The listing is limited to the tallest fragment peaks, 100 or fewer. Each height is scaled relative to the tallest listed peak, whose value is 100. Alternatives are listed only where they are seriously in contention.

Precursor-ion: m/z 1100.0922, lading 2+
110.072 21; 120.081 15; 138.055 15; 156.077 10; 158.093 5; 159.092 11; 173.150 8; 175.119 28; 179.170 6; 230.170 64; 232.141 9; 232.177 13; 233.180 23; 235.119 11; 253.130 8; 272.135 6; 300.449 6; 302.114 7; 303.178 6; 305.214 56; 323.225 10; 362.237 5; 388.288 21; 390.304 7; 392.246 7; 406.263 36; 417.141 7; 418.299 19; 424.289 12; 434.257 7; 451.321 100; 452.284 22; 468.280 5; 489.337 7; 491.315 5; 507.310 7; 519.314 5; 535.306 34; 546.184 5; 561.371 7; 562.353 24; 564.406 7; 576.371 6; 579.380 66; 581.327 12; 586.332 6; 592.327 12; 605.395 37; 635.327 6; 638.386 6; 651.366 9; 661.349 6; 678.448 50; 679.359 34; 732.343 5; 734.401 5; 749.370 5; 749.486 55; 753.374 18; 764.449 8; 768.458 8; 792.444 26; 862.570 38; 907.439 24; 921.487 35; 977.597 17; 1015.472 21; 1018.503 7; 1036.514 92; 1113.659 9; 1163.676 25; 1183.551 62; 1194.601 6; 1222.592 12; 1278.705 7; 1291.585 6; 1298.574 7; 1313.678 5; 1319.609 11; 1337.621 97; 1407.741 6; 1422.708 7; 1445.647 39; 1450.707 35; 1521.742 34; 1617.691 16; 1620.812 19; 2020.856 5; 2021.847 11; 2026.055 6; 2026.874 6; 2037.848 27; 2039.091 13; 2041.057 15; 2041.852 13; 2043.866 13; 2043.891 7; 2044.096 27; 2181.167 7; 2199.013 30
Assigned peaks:
y1 451.321
y2 579.380
y3 678.448
y4 749.486
y5 862.570
y6 977.597
y7 1163.676
y8 1278.705
y9 1407.741
b1 406.263
b2 535.306
b3 592.327
b4 679.359
b5 792.444
b6 921.487
b7 1036.514
b8 1222.592
b9 1337.621
b10 1450.707
b11 1521.742
b12 1620.812
y2-H2O 561.371
y2-NH3 562.353
b4-H2O 661.349
b7-H2O 1018.503
b9-H2O 1319.609
a2 507.310
a4 651.366
a5 764.449
a8 1194.601
a10 1422.708
int DW 302.114
int DWD 417.141
int EDWD 546.184
immonium W 159.092
intact tag 305.214
Leading candidate: (+304.21)-TEGSLEDWDIAVQK(+304.21) (confidence 0.99)
Calculated monoisotopic mass: 2198.1716 Da
Precursor mass error: -0.8 ppm
Matched intensity: 53%
Cleavages seen: 13 of 13
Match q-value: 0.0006
Protein: Spliceosome associated factor 3, U4/U6 recycling protein (SART3, Q15020)
Location: 555-568
Protein's organism: Homo sapiens
Measured neutral mass: 2198.170 Da
Stretches of unproven order: none

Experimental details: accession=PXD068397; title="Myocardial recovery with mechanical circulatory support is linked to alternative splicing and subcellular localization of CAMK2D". The sample material stems from Homo sapiens. Proteolysis was carried out with trypsin. Note that the instrument was Q Exactive HF-X. Charge deconvolution was applied to those fragments whose charge was readable.